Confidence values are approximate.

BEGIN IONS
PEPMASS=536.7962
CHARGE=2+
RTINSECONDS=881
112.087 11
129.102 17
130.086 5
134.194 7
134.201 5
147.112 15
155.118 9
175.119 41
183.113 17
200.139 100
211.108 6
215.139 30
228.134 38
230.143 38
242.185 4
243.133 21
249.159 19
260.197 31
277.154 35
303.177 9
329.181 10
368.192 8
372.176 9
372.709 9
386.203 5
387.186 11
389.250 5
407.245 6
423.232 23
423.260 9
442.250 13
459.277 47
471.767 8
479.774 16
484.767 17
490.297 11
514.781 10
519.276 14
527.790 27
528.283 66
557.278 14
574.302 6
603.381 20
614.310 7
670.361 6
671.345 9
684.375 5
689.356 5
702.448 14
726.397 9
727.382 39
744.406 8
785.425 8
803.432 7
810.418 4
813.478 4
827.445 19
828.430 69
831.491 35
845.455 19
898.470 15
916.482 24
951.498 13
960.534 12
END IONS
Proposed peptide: NLTGLN(+0.98)QRR, probability 99%
Modified residues: deamidation on N6
Chemical formula: C43H77N17O15
Theoretical neutral mass: 1071.5785 Da
Precursor mass error: -0.6 ppm
Explained intensity: 57%
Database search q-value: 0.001
Species: Homo sapiens
Measured neutral mass: 1071.578 Da
Order taken from the database: Q7-R8
Explained peaks: a2 200.139, y7-NH3 828.430, precursor-NH3²⁺ 528.283, y3 459.277, y1 175.119, y6-NH3 727.382, b2 228.134, internal-LT 215.139, precursor-H2O²⁺ 527.790, y7²⁺ 423.232, y7 845.455, y7-H2O 827.445, y8²⁺ 479.774, b8 898.470, y4-NH3 557.278, y3-NH3 442.250, imm. R-NH3 112.087, internal-TGLN(+0.98) 387.186, b3 329.181, y6²⁺ 372.709, y6 744.406, b4-H2O 368.192, b6 614.310, b2-NH3 211.108, y5-NH3 670.361, y4 574.302, b4 386.203

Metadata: In terms of species, the sample is from Homo sapiens. Recorded for this sample: material: right atrium biopsy; clinical group: mitral valve regurgitation; fraction: 3. Proteins were subjected to digestion with trypsin. Data were collected with HCD fragmentation on Q Exactive.